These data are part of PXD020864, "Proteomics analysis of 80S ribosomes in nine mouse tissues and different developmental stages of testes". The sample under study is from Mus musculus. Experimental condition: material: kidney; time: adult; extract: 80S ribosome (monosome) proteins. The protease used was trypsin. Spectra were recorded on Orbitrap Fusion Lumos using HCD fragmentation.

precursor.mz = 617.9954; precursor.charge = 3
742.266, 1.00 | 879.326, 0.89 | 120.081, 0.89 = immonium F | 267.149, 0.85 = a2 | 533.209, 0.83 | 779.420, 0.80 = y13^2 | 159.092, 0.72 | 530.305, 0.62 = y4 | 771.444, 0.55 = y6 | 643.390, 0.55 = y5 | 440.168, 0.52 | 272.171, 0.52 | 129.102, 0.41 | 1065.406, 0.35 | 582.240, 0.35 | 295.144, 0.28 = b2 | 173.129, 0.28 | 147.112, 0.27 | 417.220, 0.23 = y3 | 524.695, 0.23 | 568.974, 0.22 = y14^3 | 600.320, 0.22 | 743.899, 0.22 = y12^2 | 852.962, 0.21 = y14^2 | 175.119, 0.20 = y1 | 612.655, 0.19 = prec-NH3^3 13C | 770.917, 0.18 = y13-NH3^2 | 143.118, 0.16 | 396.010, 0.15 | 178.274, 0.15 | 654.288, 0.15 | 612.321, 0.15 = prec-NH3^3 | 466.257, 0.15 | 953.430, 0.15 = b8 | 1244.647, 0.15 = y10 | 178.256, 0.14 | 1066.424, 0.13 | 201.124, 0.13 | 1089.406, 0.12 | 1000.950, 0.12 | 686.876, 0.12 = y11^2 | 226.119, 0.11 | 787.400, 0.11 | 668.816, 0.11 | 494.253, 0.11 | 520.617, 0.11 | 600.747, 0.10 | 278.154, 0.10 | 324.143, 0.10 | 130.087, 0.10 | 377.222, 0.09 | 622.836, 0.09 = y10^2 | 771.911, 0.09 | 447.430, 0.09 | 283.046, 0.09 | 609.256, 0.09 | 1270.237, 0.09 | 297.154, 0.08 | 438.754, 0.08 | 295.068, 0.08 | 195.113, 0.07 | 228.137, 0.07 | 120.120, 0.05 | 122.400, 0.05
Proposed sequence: FFANKETDKQILQNR
Conf.: 99%
Other contenders: none found
Mods: none
Calculated mass: 1850.9639 Da
Error: +0.3 ppm
Bonds covered: 11 of 14
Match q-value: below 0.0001
Taxon: Mus musculus
Neutral mass: 1850.964 Da